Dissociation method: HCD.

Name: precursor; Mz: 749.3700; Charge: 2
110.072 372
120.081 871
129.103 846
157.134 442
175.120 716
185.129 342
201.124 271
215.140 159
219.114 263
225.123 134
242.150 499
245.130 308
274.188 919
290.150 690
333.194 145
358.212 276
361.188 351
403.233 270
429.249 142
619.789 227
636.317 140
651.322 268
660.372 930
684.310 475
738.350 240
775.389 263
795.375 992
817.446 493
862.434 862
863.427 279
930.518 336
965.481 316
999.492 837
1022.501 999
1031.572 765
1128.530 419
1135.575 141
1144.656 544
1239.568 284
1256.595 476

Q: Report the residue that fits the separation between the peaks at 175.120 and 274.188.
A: They sit 99.068 apart, and that matches valine (V) (residue mass 99.068).

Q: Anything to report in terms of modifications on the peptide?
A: No, there is none to report.

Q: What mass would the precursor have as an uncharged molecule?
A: Mass (neutral) 1496.725 Da, computed as (m/z − 1.00728) × 2.

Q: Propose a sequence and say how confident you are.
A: IQQEHSDKEEVR
Estimated confidence: 99%

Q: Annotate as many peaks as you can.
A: 110.07 imm. H, 175.12 y1, 225.12 b2-NH3, 242.15 b2, 274.19 y2, 403.23 y3, 619.79 y10-H2O 2+, 636.32 b5, 660.37 y5, 684.31 y11-NH3 2+, 775.39 y6, 862.43 y7, 999.49 y8, 1128.53 y9, 1239.57 y10-NH3, 1256.60 y10

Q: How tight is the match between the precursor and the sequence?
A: With a calculated m/z of 749.3682, the error comes to +2.3 ppm.